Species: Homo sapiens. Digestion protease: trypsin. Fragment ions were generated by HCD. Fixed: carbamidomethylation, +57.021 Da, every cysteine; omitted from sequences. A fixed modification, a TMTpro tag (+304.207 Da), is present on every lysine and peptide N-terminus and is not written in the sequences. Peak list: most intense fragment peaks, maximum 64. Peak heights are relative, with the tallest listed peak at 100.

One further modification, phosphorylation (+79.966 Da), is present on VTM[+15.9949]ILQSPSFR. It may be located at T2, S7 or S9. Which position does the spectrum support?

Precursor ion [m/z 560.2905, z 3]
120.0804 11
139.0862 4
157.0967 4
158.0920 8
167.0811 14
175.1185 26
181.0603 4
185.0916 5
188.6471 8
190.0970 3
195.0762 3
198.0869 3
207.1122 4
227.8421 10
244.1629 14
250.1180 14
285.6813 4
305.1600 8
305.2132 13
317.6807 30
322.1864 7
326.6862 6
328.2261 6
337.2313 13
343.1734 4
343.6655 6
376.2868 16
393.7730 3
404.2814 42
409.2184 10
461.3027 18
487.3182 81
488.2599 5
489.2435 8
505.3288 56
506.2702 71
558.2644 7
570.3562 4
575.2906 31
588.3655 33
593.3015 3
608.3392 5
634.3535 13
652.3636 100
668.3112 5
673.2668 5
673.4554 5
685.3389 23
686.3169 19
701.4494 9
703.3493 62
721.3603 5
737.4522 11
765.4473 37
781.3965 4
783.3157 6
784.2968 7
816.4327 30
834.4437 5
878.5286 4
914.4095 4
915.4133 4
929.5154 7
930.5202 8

The signal assigned to y3 at 409.2184 and y4 at 506.2702 is compatible with S7 and not with S9. The ion evidence from b2 at 505.3288, b3 at 652.3636 and b4 at 765.4473 matches a modified S7 and not a modification on T2. The modification is assigned to S7: VTM[+15.9949]ILQS[+79.9663]PSFR.

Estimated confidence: 0.99
Peak identities:
120.0804,imm F
157.0967,internal PS-CO
158.0920,y1-NH3
167.0811,internal PS-H2O
175.1185,y1
185.0916,internal PS
305.1600,y2-NH3
305.2132,whole tag
322.1864,y2
376.2868,a1
404.2814,b1
409.2184,y3
487.3182,b2-H2O
488.2599,y4-H2O
489.2435,y4-NH3
505.3288,b2
506.2702,y4
575.2906,y5-H3PO4
588.3655,b3-CH4SO
634.3535,b3-H2O
652.3636,b3
673.2668,y5
701.4494,b4-CH4SO
703.3493,y6-H3PO4
737.4522,a4
765.4473,b4
783.3157,y6-H2O
784.2968,y6-NH3
816.4327,y7-H3PO4
878.5286,b5
914.4095,y7
915.4133,y7 13C
929.5154,y8-H3PO4
930.5202,y8-H3PO4 13C